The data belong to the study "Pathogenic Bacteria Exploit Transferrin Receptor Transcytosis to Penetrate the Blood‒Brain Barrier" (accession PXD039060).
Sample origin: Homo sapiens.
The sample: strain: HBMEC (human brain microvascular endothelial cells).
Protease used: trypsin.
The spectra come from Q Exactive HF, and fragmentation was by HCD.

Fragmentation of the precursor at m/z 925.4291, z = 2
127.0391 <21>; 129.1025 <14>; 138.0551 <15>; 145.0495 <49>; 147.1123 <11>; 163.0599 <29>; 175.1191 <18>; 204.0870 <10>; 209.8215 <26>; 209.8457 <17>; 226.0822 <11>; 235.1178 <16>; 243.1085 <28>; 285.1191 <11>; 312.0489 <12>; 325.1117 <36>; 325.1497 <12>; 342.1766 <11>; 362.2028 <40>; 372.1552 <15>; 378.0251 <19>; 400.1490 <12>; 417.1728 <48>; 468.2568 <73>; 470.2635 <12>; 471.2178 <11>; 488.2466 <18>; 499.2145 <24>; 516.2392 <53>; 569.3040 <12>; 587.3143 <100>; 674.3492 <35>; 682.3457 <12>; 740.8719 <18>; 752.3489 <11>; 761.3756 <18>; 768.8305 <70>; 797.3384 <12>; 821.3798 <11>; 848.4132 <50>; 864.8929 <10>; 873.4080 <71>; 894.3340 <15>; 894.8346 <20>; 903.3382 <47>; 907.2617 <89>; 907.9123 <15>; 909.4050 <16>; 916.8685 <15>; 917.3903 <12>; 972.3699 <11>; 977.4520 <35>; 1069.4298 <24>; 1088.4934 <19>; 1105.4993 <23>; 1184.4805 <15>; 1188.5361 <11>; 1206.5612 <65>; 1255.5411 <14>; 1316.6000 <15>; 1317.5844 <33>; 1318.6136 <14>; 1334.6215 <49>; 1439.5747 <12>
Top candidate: SSQNVQTQESSSPQSQK 99%
Mods: none | Molecular formula: C72H120N24O33 | Share of listed intensity explained: 48% | Bond coverage: 11 of 16 | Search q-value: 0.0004 | Protein's organism: Homo sapiens
Annotated peaks: 587.3143 (y(5)), 873.4080 (b(8)), 1206.5612 (y(11)), 516.2392 (b(5)), 848.4132 (y(8)), 1334.6215 (y(12)), 417.1728 (b(4)), 362.2028 (y(3)), 674.3492 (y(6)), 977.4520 (y(9)), 1317.5844 (y(12)-NH3), 243.1085 (internal QN), 499.2145 (b(5)-NH3), 1105.4993 (y(10)), 1088.4934 (y(10)-NH3), 488.2466 (a(5)), 761.3756 (y(7)), 1316.6000 (y(12)-H2O), 129.1025 (y(1)-H2O), 400.1490 (b(4)-NH3), 569.3040 (y(5)-H2O), 147.1123 (y(1)), 285.1191 (b(3)-H2O), 1188.5361 (y(11)-H2O), 342.1766 (internal QNV)